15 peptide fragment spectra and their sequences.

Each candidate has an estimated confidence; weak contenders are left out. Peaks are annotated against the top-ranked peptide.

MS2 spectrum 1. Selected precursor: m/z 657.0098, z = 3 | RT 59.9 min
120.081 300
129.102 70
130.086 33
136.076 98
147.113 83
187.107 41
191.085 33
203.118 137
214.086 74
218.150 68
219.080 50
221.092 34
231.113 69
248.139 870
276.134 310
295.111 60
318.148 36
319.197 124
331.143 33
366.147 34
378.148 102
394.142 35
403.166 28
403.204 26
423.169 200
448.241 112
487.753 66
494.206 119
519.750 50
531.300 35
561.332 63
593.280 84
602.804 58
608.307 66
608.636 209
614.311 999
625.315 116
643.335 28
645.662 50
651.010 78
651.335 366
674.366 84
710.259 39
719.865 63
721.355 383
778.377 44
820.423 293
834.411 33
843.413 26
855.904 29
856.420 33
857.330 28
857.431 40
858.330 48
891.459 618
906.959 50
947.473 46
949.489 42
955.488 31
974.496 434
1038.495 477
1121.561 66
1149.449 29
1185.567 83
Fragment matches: 147.113 = y(1) +K | 531.300 = y(4) +NNR | 857.431 = y(14)(2+) | 906.959 = y(15)(2+) +V | 674.366 = b(6) | 949.489 = b(8) +FQ | 719.865 = b(12)(2+) | 129.102 = y(1)-H2O | 130.086 = y(1)-NH3 | 120.081 = b(2)-NH3(2+) | 651.010 = prec-H2O(3+) | 651.335 = prec-NH3(3+)
Interpretation: RVAEFAFQFARDNNRK (confidence 0.90)
Explained intensity: 15%; Bond coverage: 6 of 15; Stretches of unproven order: A3-A6, F7-Q8, F9-D12, N13-R15

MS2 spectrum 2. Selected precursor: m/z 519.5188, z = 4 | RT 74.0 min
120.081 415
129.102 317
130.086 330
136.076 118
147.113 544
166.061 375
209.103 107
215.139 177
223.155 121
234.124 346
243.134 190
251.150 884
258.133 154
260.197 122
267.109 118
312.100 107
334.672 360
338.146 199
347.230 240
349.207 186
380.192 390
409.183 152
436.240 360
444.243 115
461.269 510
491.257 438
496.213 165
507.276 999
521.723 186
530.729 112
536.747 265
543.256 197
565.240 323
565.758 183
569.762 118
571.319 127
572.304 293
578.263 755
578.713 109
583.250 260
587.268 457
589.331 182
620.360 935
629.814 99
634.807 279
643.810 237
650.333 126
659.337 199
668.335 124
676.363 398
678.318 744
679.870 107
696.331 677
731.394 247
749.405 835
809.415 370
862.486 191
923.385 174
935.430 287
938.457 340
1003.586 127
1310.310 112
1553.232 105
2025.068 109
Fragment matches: 147.113 = y(1) +K | 260.197 = y(2) +L | 347.230 = y(3) +S | 461.269 = y(4) +N | 589.331 = y(5) +Q | 676.363 = y(6) +S | 1003.586 = y(9) +TLL | 679.870 = y(12)(2+) +FAH | 251.150 = b(2) +IH | 380.192 = b(3) +E | 543.256 = b(4) +Y | 935.430 = b(8) | 536.747 = b(9)(2+) +H | 587.268 = b(10)(2+) +T | 643.810 = b(11)(2+) +L | 129.102 = y(1)-H2O | 130.086 = y(1)-NH3 | 444.243 = y(4)-NH3 | 571.319 = y(5)-H2O | 572.304 = y(5)-NH3 | 659.337 = y(6)-NH3 | 578.263 = b(10)-H2O(2+) | 634.807 = b(11)-H2O(2+) | 223.155 = a(2) | 209.103 = int AH | 215.139 = int TL | 267.109 = int HE | 120.081 = imm(F) | 136.076 = imm(Y)
Interpretation: IHEYSSFAHTLLSQNSLK (confidence 0.99)
Explained intensity: 44%; Bond coverage: 14 of 17; Stretches of unproven order: I1-H2, F7-A8

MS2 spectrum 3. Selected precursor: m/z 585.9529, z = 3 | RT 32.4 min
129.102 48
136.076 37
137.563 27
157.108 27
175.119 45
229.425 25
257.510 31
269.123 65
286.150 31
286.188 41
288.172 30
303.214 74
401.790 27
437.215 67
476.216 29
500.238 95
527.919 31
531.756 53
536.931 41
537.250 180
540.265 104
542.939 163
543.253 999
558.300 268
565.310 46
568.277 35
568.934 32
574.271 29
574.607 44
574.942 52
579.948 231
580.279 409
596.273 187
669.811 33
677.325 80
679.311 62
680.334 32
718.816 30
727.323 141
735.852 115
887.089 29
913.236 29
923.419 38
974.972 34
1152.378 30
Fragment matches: 303.214 = y(2) +RK | 565.310 = y(4) +FD | 680.334 = y(5) +D | 923.419 = y(8) +GGE | 540.265 = y(9)(2+) +R | 679.311 = y(11)(2+) +YD | 735.852 = y(12)(2+) +I | 542.939 = y(13)(3+) +R | 286.150 = b(2) +ER | 677.325 = b(5) +IYD | 596.273 = b(10)(2+) | 669.811 = b(11)(2+) +F | 727.323 = b(12)(2+) +D | 129.102 = y(1)-H2O | 286.188 = y(2)-NH3 | 531.756 = y(9)-NH3(2+) | 269.123 = b(2)-NH3 | 437.215 = b(7)-NH3(2+) | 579.948 = prec-H2O(3+) | 580.279 = prec-NH3(3+) | 136.076 = imm(Y)
Interpretation: ERIYDRGGEDFDRK (confidence 0.99)
Explained intensity: 48%; Bond coverage: 9 of 13; Stretches of unproven order: Y4-D5, G7-E9, R13-K14

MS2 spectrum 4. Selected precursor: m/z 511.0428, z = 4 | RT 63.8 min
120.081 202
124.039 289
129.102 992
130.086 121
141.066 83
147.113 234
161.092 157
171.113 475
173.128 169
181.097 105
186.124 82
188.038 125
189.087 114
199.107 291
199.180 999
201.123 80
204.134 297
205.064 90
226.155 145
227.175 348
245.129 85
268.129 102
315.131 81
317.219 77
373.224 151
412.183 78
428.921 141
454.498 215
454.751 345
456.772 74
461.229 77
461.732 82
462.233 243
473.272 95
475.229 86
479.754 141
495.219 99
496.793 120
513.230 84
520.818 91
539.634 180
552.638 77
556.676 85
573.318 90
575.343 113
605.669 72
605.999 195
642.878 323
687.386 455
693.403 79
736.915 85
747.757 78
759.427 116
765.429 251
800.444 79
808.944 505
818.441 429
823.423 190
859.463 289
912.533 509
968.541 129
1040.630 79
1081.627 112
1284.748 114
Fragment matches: 147.113 = y(1) +K | 204.134 = y(2) +G | 317.219 = y(3) +I | 687.386 = y(6) +PC(+57.02)I | 912.533 = y(8) +PK | 456.772 = y(8)(2+) | 1040.630 = y(9) +K | 520.818 = y(9)(2+) | 1284.748 = y(11) +PF | 642.878 = y(11)(2+) | 428.921 = y(11)(3+) | 693.403 = y(12)(2+) +T | 736.915 = y(13)(2+) +S | 765.429 = y(14)(2+) +G | 808.944 = y(15)(2+) +S | 539.634 = y(15)(3+) | 859.463 = y(16)(2+) +T | 573.318 = y(16)(3+) | 605.669 = y(17)(3+) +P | 454.498 = y(17)(4+) | 227.175 = b(2) +IL | 129.102 = y(1)-H2O | 130.086 = y(1)-NH3 | 186.124 = y(2)-H2O | 199.180 = a(2) | 161.092 = int TS-CO | 171.113 = int IG | 181.097 = int PT-H2O | 189.087 = int TS | 199.107 = int PT | 226.155 = int KP | 245.129 = int PF | 373.224 = int PFK | 120.081 = imm(F) | 454.751 = y(17)(4+) M+1
Interpretation: ILPTSGSTPFKPKPC(+57.02)IIGK (confidence 0.99)
Explained intensity: 70%; Bond coverage: 13 of 18; Stretches of unproven order: P9-F10, P12-K13, P14-I16

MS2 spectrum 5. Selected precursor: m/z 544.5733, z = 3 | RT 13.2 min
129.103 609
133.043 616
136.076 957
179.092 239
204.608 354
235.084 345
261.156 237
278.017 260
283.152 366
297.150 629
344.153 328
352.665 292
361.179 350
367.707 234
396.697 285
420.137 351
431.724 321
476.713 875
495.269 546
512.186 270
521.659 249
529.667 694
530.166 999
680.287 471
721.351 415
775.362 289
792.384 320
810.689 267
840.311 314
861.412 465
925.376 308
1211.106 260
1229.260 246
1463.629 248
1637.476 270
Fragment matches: 261.156 = y(2) +NK | 680.287 = y(5) +MQC(+57.02) | 840.311 = y(6) +C(+57.02) | 204.608 = b(3)(2+) +NHR | 297.150 = b(5)(2+) +AN | 721.351 = b(7) +AG | 361.179 = b(7)(2+) | 792.384 = b(8) +A | 396.697 = b(8)(2+) | 476.713 = b(9)(2+) +C(+57.02) | 129.103 = y(1)-H2O | 235.084 = b(2)-NH3 | 352.665 = b(7)-NH3(2+) | 775.362 = b(8)-NH3 | 420.137 = int C(+57.02)MQ | 133.043 = imm(C(cam))
Interpretation: NHRANAGAC(+57.02)MQC(+57.02)NK (confidence 0.90)
Explained intensity: 47%; Bond coverage: 6 of 13; Stretches of unproven order: N1-R3, A4-N5, A6-G7, M10-C12, N13-K14

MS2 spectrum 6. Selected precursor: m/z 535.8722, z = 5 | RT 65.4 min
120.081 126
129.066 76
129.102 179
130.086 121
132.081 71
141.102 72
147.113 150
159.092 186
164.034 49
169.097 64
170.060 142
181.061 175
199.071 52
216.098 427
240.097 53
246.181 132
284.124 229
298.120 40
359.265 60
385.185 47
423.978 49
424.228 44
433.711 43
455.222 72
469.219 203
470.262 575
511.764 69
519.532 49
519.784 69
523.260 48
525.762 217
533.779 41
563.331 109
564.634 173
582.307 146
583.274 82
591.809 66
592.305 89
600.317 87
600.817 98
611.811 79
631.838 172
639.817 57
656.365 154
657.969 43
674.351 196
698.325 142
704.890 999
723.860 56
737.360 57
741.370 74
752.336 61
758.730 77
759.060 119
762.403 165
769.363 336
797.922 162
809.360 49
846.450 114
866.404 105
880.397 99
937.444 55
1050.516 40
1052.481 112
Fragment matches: 147.113 = y(1) +K | 246.181 = y(2) +V | 359.265 = y(3) +L | 563.331 = y(9)(2+) | 656.365 = y(11)(2+) +GE | 704.890 = y(12)(2+) +P | 470.262 = y(12)(3+) | 762.403 = y(13)(2+) +D | 797.922 = y(14)(2+) +A | 846.450 = y(15)(2+) +P | 564.634 = y(15)(3+) | 758.730 = y(20)(3+) | 216.098 = b(2) +SQ | 129.102 = y(1)-H2O | 130.086 = y(1)-NH3 | 199.071 = b(2)-NH3 | 141.102 = int AP-CO | 169.097 = int AP | 284.124 = int PAD | 159.092 = imm(W) | 759.060 = y(20)(3+) M+1
Interpretation: SQWERPEAPADPGEIRC(+57.02)SHLLVK (confidence 0.99)
Explained intensity: 52%; Bond coverage: 11 of 22; Stretches of unproven order: S1-Q2, E4-A8, G13-E14, I15-L20

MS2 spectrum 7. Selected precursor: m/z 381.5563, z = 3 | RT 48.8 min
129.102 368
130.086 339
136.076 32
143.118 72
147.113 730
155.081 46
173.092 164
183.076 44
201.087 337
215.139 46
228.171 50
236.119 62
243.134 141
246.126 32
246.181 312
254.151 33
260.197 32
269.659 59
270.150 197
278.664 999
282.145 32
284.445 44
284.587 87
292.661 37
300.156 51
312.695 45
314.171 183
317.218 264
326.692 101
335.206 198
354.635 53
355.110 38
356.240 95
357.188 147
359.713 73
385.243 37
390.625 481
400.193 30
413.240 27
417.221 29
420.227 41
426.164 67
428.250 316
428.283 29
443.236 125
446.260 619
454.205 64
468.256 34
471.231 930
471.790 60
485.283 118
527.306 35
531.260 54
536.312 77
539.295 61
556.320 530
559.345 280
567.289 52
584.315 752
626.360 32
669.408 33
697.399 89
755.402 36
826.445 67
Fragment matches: 147.113 = y(1) +K | 246.181 = y(2) +V | 317.218 = y(3) +A | 446.260 = y(4) +E | 559.345 = y(5) +L | 471.790 = y(8)(2+) +RNI | 536.312 = y(9)(2+) +E | 201.087 = b(2) +AE | 357.188 = b(3) +R | 471.231 = b(4) +N | 236.119 = b(4)(2+) | 584.315 = b(5) +I | 292.661 = b(5)(2+) | 697.399 = b(6) +L | 826.445 = b(7) +E | 129.102 = y(1)-H2O | 130.086 = y(1)-NH3 | 228.171 = y(2)-H2O | 428.250 = y(4)-H2O | 527.306 = y(9)-H2O(2+) | 183.076 = b(2)-H2O | 454.205 = b(4)-NH3 | 567.289 = b(5)-NH3 | 173.092 = a(2) | 443.236 = a(4) | 556.320 = a(5) | 669.408 = a(6) | 215.139 = int LE-CO | 243.134 = int LE | 282.145 = int EAV-H2O | 300.156 = int EAV | 314.171 = int LEA | 400.193 = int ERN | 413.240 = int LEAV
Interpretation: AERNILEAVK (confidence 0.99)
Explained intensity: 69%; Bond coverage: 9 of 9; Stretches of unproven order: none

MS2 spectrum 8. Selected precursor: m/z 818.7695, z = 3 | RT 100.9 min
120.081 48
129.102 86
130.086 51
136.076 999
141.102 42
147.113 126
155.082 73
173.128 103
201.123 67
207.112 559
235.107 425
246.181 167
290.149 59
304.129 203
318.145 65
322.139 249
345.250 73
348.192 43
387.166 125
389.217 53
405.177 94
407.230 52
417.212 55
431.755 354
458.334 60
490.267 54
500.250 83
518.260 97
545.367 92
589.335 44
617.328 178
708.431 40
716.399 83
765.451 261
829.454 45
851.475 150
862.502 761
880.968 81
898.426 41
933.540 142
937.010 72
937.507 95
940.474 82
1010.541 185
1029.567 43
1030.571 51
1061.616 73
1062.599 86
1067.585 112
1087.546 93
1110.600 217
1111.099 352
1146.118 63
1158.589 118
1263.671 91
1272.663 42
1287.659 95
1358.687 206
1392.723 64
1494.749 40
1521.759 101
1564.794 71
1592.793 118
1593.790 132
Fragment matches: 147.113 = y(1) +K | 246.181 = y(2) +V | 345.250 = y(3) +V | 173.128 = y(3)(2+) | 458.334 = y(4) +L | 545.367 = y(5) +S | 708.431 = y(6) +Y | 765.451 = y(7) +G | 862.502 = y(8) +P | 431.755 = y(8)(2+) | 933.540 = y(9) +A | 937.010 = y(17)(2+) | 1010.541 = y(18)(2+) +F | 1110.600 = y(20)(2+) +SL | 1146.118 = y(21)(2+) +A | 235.107 = b(2) +YA | 322.139 = b(3) +S | 851.475 = b(7) | 1061.616 = b(9) +PI | 1263.671 = b(11) +SD | 1392.723 = b(12) +E | 1521.759 = b(13) +E | 1592.793 = b(14) +A | 129.102 = y(1)-H2O | 130.086 = y(1)-NH3 | 304.129 = b(3)-H2O | 417.212 = b(4)-H2O | 207.112 = a(2) | 1564.794 = a(14) | 155.082 = int PG | 201.123 = int SL | 318.145 = int PGY | 348.192 = int SLF | 405.177 = int PGYS | 518.260 = int PGYSL | 617.328 = int PGYSLV | 120.081 = imm(F) | 136.076 = imm(Y) | 937.507 = y(17)(2+) M+1 | 1111.099 = y(20)(2+) M+1 | 1593.790 = b(14) M+1
Interpretation: YASLFLRPISDEEAPGYSLVVK (confidence 0.99)
Explained intensity: 81%; Bond coverage: 18 of 21; Stretches of unproven order: L6-R7, P8-I9, S10-D11

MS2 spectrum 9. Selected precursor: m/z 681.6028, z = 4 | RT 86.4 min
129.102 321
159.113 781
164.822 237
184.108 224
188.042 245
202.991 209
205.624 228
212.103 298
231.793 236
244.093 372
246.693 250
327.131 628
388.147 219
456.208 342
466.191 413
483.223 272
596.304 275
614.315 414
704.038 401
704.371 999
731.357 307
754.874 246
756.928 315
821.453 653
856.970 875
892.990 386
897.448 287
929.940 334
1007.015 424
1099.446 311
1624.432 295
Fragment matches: 756.928 = y(13)(2+) | 821.453 = y(14)(2+) +E | 856.970 = y(15)(2+) +A | 1007.015 = y(18)(2+) +NDA | 704.038 = y(19)(3+) +P | 388.147 = b(4) | 614.315 = b(6) +LL | 129.102 = y(1)-H2O | 483.223 = b(5)-H2O | 596.304 = b(6)-H2O | 327.131 = int PND | 704.371 = y(19)(3+) M+1
Interpretation: SGNELLPNDAAELQRVATEQQALQK (confidence 0.90)
Explained intensity: 49%; Bond coverage: 6 of 24; Stretches of unproven order: S1-E4, N8-A10, L13-K25

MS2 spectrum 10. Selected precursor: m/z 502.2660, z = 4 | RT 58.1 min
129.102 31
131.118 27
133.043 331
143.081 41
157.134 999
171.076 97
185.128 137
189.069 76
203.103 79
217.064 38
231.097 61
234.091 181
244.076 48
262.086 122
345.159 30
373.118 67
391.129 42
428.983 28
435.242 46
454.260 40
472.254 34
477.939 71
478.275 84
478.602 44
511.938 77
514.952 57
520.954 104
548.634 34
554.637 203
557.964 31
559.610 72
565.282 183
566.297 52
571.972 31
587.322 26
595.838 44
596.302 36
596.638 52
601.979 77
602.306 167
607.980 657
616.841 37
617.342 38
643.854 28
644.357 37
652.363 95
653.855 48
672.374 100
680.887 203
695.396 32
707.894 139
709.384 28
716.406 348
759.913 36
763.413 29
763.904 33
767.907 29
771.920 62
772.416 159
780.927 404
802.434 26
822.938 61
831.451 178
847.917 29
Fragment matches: 595.838 = y(9)(2+) | 680.887 = y(11)(2+) +GL | 454.260 = y(11)(3+) | 716.406 = y(12)(2+) +A | 477.939 = y(12)(3+) | 780.927 = y(13)(2+) +E | 520.954 = y(13)(3+) | 831.451 = y(14)(2+) +T | 554.637 = y(14)(3+) | 607.980 = y(15)(3+) +C(+57.02) | 185.128 = b(2) +AI | 345.159 = b(3) +C(+57.02) | 129.102 = y(1)-H2O | 587.322 = y(9)-NH3(2+) | 672.374 = y(11)-NH3(2+) | 707.894 = y(12)-NH3(2+) | 771.920 = y(13)-H2O(2+) | 772.416 = y(13)-NH3(2+) | 822.938 = y(14)-NH3(2+) | 157.134 = a(2) | 203.103 = int TE-CO | 231.097 = int TE | 234.091 = int C(+57.02)T-CO | 244.076 = int C(+57.02)T-H2O | 262.086 = int C(+57.02)T | 373.118 = int C(+57.02)TE-H2O | 391.129 = int C(+57.02)TE | 133.043 = imm(C(cam)) | 478.275 = y(12)(3+) M+1
Interpretation: AIC(+57.02)TEAGLMALRERRMK (confidence 0.90)
Explained intensity: 73%; Bond coverage: 6 of 16; Stretches of unproven order: A1-I2, G7-L8, M9-K17

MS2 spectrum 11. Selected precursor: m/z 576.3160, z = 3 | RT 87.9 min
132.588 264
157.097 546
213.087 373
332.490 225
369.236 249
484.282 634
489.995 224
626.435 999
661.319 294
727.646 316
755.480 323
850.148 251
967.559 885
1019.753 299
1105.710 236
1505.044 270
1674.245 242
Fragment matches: 626.435 = y(5) | 755.480 = y(6) +E | 967.559 = y(8) +PD | 484.282 = y(8)(2+) | 661.319 = b(6) | 369.236 = y(6)-H2O(2+) | 157.097 = a(2) | 213.087 = int PD
Interpretation: SPSFIEVPDEPIRLK (confidence 0.90)
Explained intensity: 65%; Bond coverage: 4 of 14; Stretches of unproven order: S1-E6, P8-D9, P11-K15

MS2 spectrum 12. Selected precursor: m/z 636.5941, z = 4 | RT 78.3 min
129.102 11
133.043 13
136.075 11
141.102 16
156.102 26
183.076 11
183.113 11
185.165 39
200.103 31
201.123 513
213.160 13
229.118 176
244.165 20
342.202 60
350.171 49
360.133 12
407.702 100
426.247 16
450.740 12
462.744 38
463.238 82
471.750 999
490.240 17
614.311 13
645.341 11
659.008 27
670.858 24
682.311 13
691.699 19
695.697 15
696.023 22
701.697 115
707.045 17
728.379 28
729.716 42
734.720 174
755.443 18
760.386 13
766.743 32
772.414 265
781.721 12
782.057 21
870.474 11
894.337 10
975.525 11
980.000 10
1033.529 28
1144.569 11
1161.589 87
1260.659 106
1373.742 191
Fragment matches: 244.165 = y(2) +PK | 471.750 = y(7)(2+) | 614.311 = y(10)(2+) +VAD | 670.858 = y(11)(2+) +L | 659.008 = y(16)(3+) | 701.697 = y(17)(3+) +Q | 734.720 = y(18)(3+) +V | 772.414 = y(19)(3+) +L | 229.118 = b(2) +DI | 342.202 = b(3) +L | 129.102 = y(1)-H2O | 462.744 = y(7)-H2O(2+) | 463.238 = y(7)-NH3(2+) | 201.123 = a(2) | 185.165 = int LV-CO | 213.160 = int LV | 133.043 = imm(C(cam)) | 136.075 = imm(Y)
Interpretation: DILVQYDRSLLVADPRRC(+57.02)EPK (confidence 0.90)
Explained intensity: 72%; Bond coverage: 8 of 20; Stretches of unproven order: D1-I2, Y6-L10, V12-D14, P15-E19, P20-K21

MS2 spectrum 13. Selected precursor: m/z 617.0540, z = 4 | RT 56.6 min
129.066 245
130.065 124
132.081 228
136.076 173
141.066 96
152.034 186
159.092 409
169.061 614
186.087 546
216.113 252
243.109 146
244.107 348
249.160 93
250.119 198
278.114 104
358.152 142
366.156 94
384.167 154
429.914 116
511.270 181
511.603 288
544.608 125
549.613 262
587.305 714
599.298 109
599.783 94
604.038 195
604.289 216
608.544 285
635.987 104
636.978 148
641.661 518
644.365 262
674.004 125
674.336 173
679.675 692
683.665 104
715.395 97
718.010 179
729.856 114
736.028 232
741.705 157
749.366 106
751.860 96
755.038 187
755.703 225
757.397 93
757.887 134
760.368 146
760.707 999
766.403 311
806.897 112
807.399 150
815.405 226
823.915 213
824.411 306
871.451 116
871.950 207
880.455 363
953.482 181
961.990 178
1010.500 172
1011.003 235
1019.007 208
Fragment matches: 644.365 = y(11)(2+) | 429.914 = y(11)(3+) | 766.403 = y(13)(2+) +ED | 511.270 = y(13)(3+) | 823.915 = y(14)(2+) +D | 549.613 = y(14)(3+) | 880.455 = y(15)(2+) +L | 587.305 = y(15)(3+) | 961.990 = y(16)(2+) +Y | 641.661 = y(16)(3+) | 1019.007 = y(17)(2+) +N | 679.675 = y(17)(3+) | 741.705 = y(18)(3+) +W | 760.707 = y(19)(3+) +G | 186.087 = b(2) +GQ | 243.109 = b(3) +G | 757.397 = y(13)-H2O(2+) | 757.887 = y(13)-NH3(2+) | 815.405 = y(14)-NH3(2+) | 871.451 = y(15)-H2O(2+) | 871.950 = y(15)-NH3(2+) | 953.482 = y(16)-NH3(2+) | 1010.500 = y(17)-NH3(2+) | 169.061 = b(2)-NH3 | 216.113 = int GW-CO | 244.107 = int GW | 250.119 = int NY-CO | 278.114 = int NY | 358.152 = int GWN | 136.076 = imm(Y) | 159.092 = imm(W) | 511.603 = y(13)(3+) M+1 | 824.411 = y(14)(2+) M+1 | 1011.003 = y(17)-NH3(2+) M+1
Interpretation: GQGWNYLDEDETLGRGSRQRK (confidence 0.90)
Explained intensity: 69%; Bond coverage: 8 of 20; Stretches of unproven order: G1-Q2, E9-D10, E11-K21

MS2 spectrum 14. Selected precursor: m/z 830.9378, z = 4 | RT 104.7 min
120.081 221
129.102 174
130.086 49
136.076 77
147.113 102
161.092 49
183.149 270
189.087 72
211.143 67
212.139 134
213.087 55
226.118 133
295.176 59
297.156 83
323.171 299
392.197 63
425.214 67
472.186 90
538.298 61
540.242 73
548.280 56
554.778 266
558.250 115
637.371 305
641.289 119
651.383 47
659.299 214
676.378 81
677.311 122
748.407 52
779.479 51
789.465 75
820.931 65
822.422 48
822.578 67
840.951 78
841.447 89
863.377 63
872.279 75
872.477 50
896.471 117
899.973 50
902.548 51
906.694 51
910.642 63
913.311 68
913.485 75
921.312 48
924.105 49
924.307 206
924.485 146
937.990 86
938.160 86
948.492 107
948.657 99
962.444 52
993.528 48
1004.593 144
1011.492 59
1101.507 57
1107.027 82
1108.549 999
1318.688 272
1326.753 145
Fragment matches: 147.113 = y(1) +K | 637.371 = y(5) | 896.471 = y(7) +MQ | 1011.492 = y(8) +D | 1108.549 = y(9) +P | 554.778 = y(9)(2+) | 1318.688 = y(11) +PL | 820.931 = y(14)(2+) +PPQ | 189.087 = b(2) +TS | 677.311 = b(8) | 1101.507 = b(12) | 840.951 = b(17)(2+) | 937.990 = b(19)(2+) +PP | 129.102 = y(1)-H2O | 130.086 = y(1)-NH3 | 748.407 = y(6)-NH3 | 924.485 = y(16)-H2O(2+) | 558.250 = b(7)-H2O | 659.299 = b(8)-H2O | 993.528 = b(20)-NH3(2+) | 161.092 = a(2) | 183.149 = int PL-CO | 211.143 = int PL | 213.087 = int PD | 226.118 = int PQ | 297.156 = int PAQ | 323.171 = int PQP | 392.197 = int PFF | 425.214 = int PAQQ | 472.186 = int PDMQ | 538.298 = int PAQQL | 548.280 = int PQPPQ | 651.383 = int PAQQLL | 120.081 = imm(F) | 841.447 = b(17)(2+) M+1
Interpretation: TSGTGTATPAQQLLKPQPPQPLPDMQPFFVK (confidence 0.90)
Explained intensity: 68%; Bond coverage: 11 of 30; Stretches of unproven order: T1-S2, G3-T8, P9-Q12, L13-Q17, P21-L22, M25-Q26, P27-V30

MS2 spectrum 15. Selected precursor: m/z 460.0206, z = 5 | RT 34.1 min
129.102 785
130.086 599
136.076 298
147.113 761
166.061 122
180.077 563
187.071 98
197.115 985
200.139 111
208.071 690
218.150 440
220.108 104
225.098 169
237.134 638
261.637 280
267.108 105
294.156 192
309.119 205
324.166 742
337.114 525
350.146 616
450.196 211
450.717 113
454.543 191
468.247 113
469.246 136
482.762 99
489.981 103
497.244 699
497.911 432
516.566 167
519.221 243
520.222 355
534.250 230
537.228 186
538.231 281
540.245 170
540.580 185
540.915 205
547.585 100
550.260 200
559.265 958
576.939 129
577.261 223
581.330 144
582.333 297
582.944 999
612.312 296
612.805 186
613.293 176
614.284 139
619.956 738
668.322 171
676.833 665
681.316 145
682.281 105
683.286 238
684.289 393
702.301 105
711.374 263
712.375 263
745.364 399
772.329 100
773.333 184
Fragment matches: 147.113 = y(1) +K | 482.762 = y(7)(2+) | 612.312 = y(9)(2+) +C(+57.02)V | 676.833 = y(10)(2+) +E | 745.364 = y(11)(2+) +H | 497.244 = y(11)(3+) | 559.265 = y(13)(3+) +GE | 582.944 = y(14)(3+) +A | 237.134 = b(2) +VH | 324.166 = b(3) +S | 550.260 = b(5) +PE | 129.102 = y(1)-H2O | 130.086 = y(1)-NH3 | 668.322 = y(10)-NH3(2+)
Interpretation: VHSPEAGEHEC(+57.02)VLC(+57.02)RTRMK (confidence 0.99)
Explained intensity: 39%; Bond coverage: 9 of 18; Stretches of unproven order: V1-H2, P4-E5, G7-E8, C11-V12, L13-M18

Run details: Sample organism: Trichoplusia ni. Complexes overexpressed in High Five cells, purified by HisTrap and size-exclusion chromatography; in-solution urea denaturation, DTT/IAA, digestion with trypsin, LysC or AspN (semi-specific N-terminal search); Orbitrap Exploris 480. Sample details: strain: High Five cells; material: purified recombinant human UBR4/KCMF1/CALM1 complex with copurified insect proteins; extract: HisTrap affinity and size-exclusion purification. Peptides were generated by digestion with trypsin. Measured on Orbitrap Exploris 480 (HCD).